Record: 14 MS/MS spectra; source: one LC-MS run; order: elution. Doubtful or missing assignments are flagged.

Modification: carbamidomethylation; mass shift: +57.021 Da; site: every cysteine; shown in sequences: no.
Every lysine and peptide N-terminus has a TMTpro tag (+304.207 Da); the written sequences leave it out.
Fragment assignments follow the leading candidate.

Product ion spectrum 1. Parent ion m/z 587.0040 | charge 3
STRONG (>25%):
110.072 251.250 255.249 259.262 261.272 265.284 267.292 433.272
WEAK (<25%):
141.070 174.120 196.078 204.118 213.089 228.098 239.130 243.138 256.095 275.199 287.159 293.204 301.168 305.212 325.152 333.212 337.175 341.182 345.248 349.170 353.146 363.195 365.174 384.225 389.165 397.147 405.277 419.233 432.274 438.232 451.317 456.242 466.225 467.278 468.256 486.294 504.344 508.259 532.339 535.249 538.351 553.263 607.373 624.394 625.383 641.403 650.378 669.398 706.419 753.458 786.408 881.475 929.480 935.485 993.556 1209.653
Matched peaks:
451.317  y1+
538.351  y2+
625.383  y3+
993.556  y7+
433.272  b1+
532.339  b2+
669.398  b3+
881.475  b5+
607.373  y3-H2O+
1209.653  y9-H2O+
405.277  a1+
504.344  a2+
641.403  a3+
110.072  Imm-H
305.212  intact tag
First choice: QVHPDT(-h2o)GISSK (prob. 0.70)

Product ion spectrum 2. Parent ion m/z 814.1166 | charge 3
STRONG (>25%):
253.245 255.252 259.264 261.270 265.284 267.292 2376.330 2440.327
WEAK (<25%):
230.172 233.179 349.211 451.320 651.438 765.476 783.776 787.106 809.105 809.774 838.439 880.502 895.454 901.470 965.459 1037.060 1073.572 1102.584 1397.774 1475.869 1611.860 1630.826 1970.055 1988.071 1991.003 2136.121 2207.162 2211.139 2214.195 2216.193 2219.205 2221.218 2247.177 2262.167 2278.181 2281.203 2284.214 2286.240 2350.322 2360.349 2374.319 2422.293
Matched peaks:
451.320  y1+
651.438  y3+
765.476  y4+
880.502  y5+
1475.869  y7+
965.459  b6+
1397.774  b7+
838.439  b9++
895.454  b10++
901.470  b6-CH4SO+
1611.860  b9-CH4SO+
2440.327  precursor+
First choice: M(ox)GVNQDKYDNSLK (prob. 0.75)

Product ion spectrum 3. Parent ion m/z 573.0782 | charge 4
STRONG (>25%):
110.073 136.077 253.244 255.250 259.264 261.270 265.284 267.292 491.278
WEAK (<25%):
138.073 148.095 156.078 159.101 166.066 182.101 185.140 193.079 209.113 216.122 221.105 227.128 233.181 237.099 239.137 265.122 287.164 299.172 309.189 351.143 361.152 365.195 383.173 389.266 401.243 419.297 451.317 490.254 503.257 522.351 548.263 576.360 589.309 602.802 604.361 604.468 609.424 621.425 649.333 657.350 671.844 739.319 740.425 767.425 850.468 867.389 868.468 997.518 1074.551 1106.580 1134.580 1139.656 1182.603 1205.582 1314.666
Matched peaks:
451.317  y1+
522.351  y2+
621.425  y3+
491.278  b2+
604.361  b3+
767.425  b4+
868.468  b5+
997.518  b6+
1134.580  b7+
671.844  b9++
850.468  b5-H2O+
576.360  a3+
1106.580  a7+
365.195  internal HQV
110.073  Imm-H
136.077  Imm-Y
First choice: ADIYTEHAHQVVVAK (prob. 0.95)

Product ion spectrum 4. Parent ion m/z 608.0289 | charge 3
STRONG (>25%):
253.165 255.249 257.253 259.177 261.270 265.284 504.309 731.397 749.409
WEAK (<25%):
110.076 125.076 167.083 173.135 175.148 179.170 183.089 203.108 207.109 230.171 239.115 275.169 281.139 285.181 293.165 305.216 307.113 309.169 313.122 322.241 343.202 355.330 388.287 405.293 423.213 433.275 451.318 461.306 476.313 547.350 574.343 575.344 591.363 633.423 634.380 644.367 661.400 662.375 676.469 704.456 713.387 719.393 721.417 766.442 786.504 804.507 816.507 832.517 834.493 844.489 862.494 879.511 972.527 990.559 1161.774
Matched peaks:
451.318  y1+
633.423  y3+
704.456  y4+
832.517  y5+
433.275  b1+
504.309  b2+
575.344  b3+
662.375  b4+
749.409  b5+
862.494  b6+
990.559  b7+
644.367  b4-H2O+
731.397  b5-H2O+
844.489  b6-H2O+
476.313  a2+
547.350  a3+
634.380  a4+
721.417  a5+
834.493  a6+
305.216  intact tag
First choice: QAASSLQQAS(-h2o)LK (prob. 0.85)

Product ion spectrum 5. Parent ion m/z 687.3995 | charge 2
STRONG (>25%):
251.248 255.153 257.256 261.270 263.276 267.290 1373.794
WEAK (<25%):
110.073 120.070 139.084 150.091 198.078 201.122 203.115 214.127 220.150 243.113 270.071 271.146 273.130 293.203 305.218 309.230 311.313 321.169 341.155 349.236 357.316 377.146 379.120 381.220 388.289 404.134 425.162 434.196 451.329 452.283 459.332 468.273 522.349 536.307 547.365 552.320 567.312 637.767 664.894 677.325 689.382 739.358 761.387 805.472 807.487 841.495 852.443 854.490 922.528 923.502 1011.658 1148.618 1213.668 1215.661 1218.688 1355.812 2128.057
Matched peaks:
522.349  y2+
807.487  y5+
922.528  y6+
452.283  b1+
567.312  b2+
739.358  b4+
852.443  b5+
1373.794  precursor+
First choice: FDGDLAK (prob. 0.25)

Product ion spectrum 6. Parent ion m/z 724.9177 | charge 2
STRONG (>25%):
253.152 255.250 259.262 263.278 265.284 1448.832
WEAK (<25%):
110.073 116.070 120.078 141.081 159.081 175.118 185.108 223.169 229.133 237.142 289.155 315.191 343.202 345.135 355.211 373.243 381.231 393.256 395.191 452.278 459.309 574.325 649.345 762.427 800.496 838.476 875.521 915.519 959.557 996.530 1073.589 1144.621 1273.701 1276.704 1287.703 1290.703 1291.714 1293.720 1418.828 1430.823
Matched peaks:
175.118  y1+
574.325  y5+
800.496  y7+
915.519  y8+
1073.589  y10+
649.345  b4+
762.427  b5+
875.521  b6+
1448.832  precursor+
First choice: ASADLLTQIGR (prob. 0.80)

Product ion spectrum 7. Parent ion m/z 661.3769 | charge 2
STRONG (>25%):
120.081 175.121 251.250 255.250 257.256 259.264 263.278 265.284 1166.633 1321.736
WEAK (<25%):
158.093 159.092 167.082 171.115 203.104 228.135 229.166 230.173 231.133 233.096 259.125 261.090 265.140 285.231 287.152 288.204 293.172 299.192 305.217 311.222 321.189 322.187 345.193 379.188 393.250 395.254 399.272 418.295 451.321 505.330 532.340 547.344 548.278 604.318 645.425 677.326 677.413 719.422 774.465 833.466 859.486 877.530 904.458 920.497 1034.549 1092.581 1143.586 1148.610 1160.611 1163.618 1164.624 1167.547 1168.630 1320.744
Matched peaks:
175.121  y1+
288.204  y2+
548.278  y4+
677.326  y5+
904.458  y8+
418.295  b1+
532.340  b3+
645.425  b4+
774.465  b5+
1034.549  b7+
158.093  y1-NH3+
1321.736  precursor+
First choice: LGGLEMELR (prob. 0.75)

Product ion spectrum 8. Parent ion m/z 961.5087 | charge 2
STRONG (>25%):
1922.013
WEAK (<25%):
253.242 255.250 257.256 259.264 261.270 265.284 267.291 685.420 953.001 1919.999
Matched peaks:
685.420  y3+
953.001  precursor-NH3++
1922.013  precursor+
First choice: TDTADQVMASFK (prob. 0.60)

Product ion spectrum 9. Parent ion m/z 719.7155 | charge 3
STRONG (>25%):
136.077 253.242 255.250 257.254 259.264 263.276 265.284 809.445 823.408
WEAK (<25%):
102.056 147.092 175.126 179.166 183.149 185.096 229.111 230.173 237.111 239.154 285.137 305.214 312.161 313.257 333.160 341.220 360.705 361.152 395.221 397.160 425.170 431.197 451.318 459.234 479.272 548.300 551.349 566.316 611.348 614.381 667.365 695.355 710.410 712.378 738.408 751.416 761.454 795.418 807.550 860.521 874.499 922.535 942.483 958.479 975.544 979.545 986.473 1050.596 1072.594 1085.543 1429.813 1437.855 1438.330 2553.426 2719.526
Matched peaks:
451.318  y1+
614.381  y2+
761.454  y3+
860.521  y4+
975.544  y5+
1072.594  y6+
479.272  b2+
566.316  b3+
695.355  b4+
823.408  b5+
986.473  b6+
1085.543  b7+
548.300  b3-H2O+
795.418  a5+
958.479  a6+
102.056  Imm-E
136.077  Imm-Y
305.214  intact tag
First choice: SSSEQYVPDVFYK (prob. 0.99)

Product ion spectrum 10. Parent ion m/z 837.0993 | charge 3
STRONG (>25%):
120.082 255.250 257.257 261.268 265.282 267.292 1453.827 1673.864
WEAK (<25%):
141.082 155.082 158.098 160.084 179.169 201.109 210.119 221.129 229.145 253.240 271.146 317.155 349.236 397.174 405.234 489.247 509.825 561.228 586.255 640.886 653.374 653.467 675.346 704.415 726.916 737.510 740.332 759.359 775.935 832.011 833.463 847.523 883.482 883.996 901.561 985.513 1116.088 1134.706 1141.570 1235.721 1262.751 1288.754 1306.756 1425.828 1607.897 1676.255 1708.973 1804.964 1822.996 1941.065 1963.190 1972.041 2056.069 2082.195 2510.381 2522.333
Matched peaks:
737.510  b1+
1235.721  b7+
1306.756  b8+
1453.827  b9+
775.935  b10++
1607.897  b11+
1708.973  b12+
883.482  b13++
1822.996  b14+
1288.754  b8-H2O+
1804.964  b14-H2O+
1425.828  a9+
120.082  Imm-F
First choice: KPGAGDTAFPGTGGFSATFD (prob. 0.85)

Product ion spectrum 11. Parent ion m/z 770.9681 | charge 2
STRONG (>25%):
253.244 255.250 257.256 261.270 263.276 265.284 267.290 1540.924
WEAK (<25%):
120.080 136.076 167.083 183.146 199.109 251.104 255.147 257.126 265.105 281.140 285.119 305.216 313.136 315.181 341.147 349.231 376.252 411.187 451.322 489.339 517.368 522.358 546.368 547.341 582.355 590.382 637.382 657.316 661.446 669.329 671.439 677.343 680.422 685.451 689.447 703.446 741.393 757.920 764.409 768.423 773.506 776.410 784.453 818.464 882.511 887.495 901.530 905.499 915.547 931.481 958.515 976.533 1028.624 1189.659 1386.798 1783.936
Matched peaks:
451.322  y1+
582.355  y2+
768.423  y4+
547.341  b2+
773.506  b4+
1540.924  precursor+
305.216  intact tag
First choice: LEIIEGMK (prob. 0.35)

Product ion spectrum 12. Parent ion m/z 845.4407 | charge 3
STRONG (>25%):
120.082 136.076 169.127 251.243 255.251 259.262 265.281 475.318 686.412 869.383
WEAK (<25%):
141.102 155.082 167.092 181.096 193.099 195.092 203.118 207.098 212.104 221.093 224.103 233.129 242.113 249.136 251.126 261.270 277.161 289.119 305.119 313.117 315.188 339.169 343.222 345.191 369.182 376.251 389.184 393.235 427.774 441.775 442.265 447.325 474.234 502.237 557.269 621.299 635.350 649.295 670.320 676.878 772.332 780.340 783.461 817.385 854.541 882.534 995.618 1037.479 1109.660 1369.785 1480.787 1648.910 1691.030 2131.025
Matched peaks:
221.093  y2+
772.332  y7+
869.383  y8+
1037.479  y10+
376.251  b1+
475.318  b2+
686.412  b4+
783.461  b5+
882.534  b6+
995.618  b7+
1109.660  b8+
1369.785  b10+
1648.910  b13-NH3+
447.325  a2+
854.541  a6+
212.104  internal PN
224.103  internal PSG-H2O
242.113  internal PSG
389.184  internal PYQ
557.269  internal PYQPA
635.350  internal PNPVIN
649.295  internal PPSGYF
120.082  Imm-F
136.076  Imm-Y
First choice: AVPNPVINPYQPAPPSGYFMA (prob. 0.99)

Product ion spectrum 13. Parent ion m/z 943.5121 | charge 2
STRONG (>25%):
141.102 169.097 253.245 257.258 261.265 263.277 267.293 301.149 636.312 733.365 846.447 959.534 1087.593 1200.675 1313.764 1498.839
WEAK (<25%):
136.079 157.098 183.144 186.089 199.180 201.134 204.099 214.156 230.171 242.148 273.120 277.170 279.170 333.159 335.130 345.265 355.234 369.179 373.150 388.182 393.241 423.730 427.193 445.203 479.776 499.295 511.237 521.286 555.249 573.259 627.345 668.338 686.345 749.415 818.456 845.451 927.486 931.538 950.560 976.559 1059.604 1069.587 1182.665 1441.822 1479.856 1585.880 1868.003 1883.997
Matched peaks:
204.099  y2+
301.149  y3+
388.182  y4+
445.203  y5+
573.259  y6+
686.345  y7+
927.486  y9+
521.286  b2+
636.312  b3+
733.365  b4+
846.447  b5+
959.534  b6+
1087.593  b7+
1200.675  b8+
1313.764  b9+
1441.822  b10+
1498.839  b11+
1585.880  b12+
427.193  y5-H2O+
555.249  y6-H2O+
668.338  y7-H2O+
1069.587  b7-H2O+
1182.665  b8-H2O+
818.456  a5+
931.538  a6+
1059.604  a7+
141.102  internal PA-CO
169.097  internal PA
214.156  internal LQ-CO
242.148  internal LQ
273.120  internal QGS
355.234  internal LLQ
First choice: TDDPLLQLLQGSPAN (prob. 0.99)

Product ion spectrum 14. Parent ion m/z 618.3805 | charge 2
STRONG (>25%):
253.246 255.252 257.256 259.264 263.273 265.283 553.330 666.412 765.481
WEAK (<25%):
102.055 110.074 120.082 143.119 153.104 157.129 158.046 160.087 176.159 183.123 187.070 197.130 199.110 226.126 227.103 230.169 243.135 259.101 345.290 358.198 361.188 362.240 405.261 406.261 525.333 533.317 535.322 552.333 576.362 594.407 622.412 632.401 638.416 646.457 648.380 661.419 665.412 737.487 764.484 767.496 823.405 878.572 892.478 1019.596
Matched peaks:
358.198  y3+
406.261  b1+
553.330  b2+
666.412  b3+
765.481  b4+
878.572  b5+
243.135  y2-H2O+
552.333  y5-H2O+
535.322  b2-H2O+
525.333  a2+
638.416  a3+
737.487  a4+
227.103  internal PE
102.055  Imm-E
120.082  Imm-F
First choice: TFLVIPEL (prob. 0.95)

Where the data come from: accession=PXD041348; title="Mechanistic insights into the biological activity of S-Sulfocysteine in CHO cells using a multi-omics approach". Sampled organism(s): Cricetulus griseus. Enzyme used for proteolysis: trypsin. The spectra were recorded on timsTOF Pro.